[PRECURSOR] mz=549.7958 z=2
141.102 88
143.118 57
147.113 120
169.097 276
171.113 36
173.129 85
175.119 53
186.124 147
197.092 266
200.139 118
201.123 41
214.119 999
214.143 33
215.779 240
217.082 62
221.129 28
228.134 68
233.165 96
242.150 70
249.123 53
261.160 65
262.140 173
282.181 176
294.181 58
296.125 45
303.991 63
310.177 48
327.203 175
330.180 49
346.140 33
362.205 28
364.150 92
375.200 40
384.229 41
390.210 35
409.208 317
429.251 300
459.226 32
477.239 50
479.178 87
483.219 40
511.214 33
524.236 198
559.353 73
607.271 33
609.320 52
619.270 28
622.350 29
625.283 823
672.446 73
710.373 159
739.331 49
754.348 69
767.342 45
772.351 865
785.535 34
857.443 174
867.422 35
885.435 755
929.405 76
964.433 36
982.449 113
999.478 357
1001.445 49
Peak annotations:
857.443 y7
710.373 y6
147.113 y1
242.150 b3
294.181 y2
609.320 y5
Potential peptides:
1. AGLFTSEVFK - 0.90
Theoretical neutral mass: 1097.5757 Da
Precursor mass error: +1.2 ppm
Bond coverage: 5 of 9
Protein match: tRNA (uracil-5-)-methyltransferase homolog A (TRMT2A, E1BMX2)
Neutral mass: 1097.577 Da

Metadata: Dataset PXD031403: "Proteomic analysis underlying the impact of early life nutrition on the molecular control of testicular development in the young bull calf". Organism of origin: Bos taurus. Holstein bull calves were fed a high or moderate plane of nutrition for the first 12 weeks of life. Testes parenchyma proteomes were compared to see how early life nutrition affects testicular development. Conditions of this sample: material: testes parenchyma. Digestion was done with trypsin. Setup: Q Exactive, HCD.